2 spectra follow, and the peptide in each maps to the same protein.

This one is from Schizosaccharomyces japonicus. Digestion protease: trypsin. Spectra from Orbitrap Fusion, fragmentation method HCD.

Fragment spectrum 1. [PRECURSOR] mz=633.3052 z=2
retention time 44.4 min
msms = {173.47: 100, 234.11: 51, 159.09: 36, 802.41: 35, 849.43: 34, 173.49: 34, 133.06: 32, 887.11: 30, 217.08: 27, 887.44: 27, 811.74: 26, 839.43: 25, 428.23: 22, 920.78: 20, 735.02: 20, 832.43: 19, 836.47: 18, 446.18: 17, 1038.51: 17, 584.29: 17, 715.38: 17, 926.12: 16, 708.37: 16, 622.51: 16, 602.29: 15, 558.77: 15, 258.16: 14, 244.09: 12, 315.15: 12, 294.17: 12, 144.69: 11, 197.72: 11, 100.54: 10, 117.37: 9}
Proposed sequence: QWLSSLSTETN, 0.99
Peak identities: 234.11 = y2, 159.09 = imm(W), 802.41 = b7, 133.06 = y1, 217.08 = y2-NH3, 428.23 = b3, 446.18 = y4-H2O, 584.29 = b5-H2O, 715.38 = b6, 602.29 = b5, 315.15 = b2

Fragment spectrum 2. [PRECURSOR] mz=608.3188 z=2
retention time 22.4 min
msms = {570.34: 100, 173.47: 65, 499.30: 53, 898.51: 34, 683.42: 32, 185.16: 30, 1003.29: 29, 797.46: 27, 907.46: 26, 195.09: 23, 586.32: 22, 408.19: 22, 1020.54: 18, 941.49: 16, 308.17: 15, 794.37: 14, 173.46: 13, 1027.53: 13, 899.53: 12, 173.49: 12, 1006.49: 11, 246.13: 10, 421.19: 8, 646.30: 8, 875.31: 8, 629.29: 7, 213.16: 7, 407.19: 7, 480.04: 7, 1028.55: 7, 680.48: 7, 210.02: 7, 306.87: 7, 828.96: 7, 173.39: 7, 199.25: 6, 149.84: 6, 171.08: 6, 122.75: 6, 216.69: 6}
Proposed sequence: STETNIAPINR, 0.99
Peak identities: 570.34 = y5, 499.30 = y4, 898.51 = y8, 683.42 = y6, 797.46 = y7, 646.30 = b6, 171.08 = b2-H2O

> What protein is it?
Pyruvate kinase (pyk1, B6K173).

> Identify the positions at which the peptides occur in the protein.
QWLSSLSTETN (10-20), STETNIAPINR (16-26).

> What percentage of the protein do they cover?
3%, that is 17 of 511 residues.